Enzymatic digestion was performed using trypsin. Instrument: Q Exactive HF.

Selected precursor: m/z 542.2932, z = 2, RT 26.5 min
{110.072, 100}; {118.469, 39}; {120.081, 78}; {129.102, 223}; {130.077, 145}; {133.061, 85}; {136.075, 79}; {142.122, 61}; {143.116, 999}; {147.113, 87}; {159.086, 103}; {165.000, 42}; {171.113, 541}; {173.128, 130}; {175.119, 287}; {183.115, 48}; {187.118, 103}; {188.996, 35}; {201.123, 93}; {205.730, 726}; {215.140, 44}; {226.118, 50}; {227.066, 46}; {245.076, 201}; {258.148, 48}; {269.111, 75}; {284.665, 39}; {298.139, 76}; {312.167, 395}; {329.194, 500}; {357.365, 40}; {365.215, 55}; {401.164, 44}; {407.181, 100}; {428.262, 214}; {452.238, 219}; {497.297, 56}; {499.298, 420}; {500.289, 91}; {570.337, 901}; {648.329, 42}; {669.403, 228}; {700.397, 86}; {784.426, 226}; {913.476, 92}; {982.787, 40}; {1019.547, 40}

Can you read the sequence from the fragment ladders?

Converting the precursor at m/z 542.2932 (2+) to neutral mass gives 1082.572 Da.

y ions, from the C-terminus, starting at water plus a proton (19.018):
y1 175.119: +156.101 = R
y3 329.194: +154.075 = a gap (could be G + P, in either order)
y4 428.262: +99.068 = V
y5 499.298: +71.036 = A
y6 570.337: +71.039 = A
y7 669.403: +99.066 = V
y8 784.426: +115.023 = D
y9 913.476: +129.050 = E
From the last y ion up to MH+: 170.10 = a gap (could be A + V, or G + L/I, in either order)

These steps get as far as [170.10 Da]EDVAAV[154.075 Da]R, leaving the gaps open.

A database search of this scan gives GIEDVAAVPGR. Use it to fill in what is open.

170.10 Da is GI, whose residues add up to 170.106.
154.075 Da is PG, whose residues add up to 154.074.
Its calculated mass is 1082.572 Da, and the precursor gives 1082.572.

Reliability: 99%
Matched peaks:
m/z 143.12: a2
m/z 570.34: y6
m/z 171.11: b2
m/z 329.19: y3
m/z 499.30: y5
m/z 312.17: y3-NH3
m/z 175.12: y1
m/z 669.40: y7
m/z 784.43: y8
m/z 428.26: y4
m/z 245.08: internal ED
m/z 913.48: y9
m/z 227.07: internal ED-H2O